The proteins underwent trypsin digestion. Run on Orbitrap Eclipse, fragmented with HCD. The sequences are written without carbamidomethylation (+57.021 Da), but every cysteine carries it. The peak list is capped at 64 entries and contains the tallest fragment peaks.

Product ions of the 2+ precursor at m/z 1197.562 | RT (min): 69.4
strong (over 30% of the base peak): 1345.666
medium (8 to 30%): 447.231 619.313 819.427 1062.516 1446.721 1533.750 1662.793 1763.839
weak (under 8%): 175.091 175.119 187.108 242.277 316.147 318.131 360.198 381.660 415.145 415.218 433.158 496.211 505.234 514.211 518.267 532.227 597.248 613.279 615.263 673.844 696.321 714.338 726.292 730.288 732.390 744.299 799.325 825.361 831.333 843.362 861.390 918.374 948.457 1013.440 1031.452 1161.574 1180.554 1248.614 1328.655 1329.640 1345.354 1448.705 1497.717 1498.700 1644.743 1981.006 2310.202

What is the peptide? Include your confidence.
#1 VSIDSETESTPSVNESITASGQR 99%

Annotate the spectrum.
175.119 (y1+) | 360.198 (y3+) | 447.231 (y4+) | 518.267 (y5+) | 619.313 (y6+) | 819.427 (y8+) | 1062.516 (y10+) | 1161.574 (y11+) | 1248.614 (y12+) | 1345.666 (y13+) | 1446.721 (y14+) | 1533.750 (y15+) | 1662.793 (y16+) | 1763.839 (y17+) | 187.108 (b2+) | 415.218 (b4+) | 861.390 (b8+) | 1328.655 (y13-NH3+) | 613.279 (b6-H2O+) | 1031.452 (b10-H2O+) | 318.131 (internal-SET) | 433.158 (internal-DSET)

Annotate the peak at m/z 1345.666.
m/z 1345.666 is labelled y13+, which refers to the last 13 residues (PSVNESITASGQR), charge 1+.

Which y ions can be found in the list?
y1, y3, y4, y5, y6, y8, y10, y11, y12, y13, y14, y15, y16 and y17.

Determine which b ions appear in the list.
b2, b4 and b8.

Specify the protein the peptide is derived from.
mRNA cap guanine-N(7) methyltransferase (Rnmt, A0A8C2QPL7), residues 20 to 42; number of other genes with the same peptide: 2.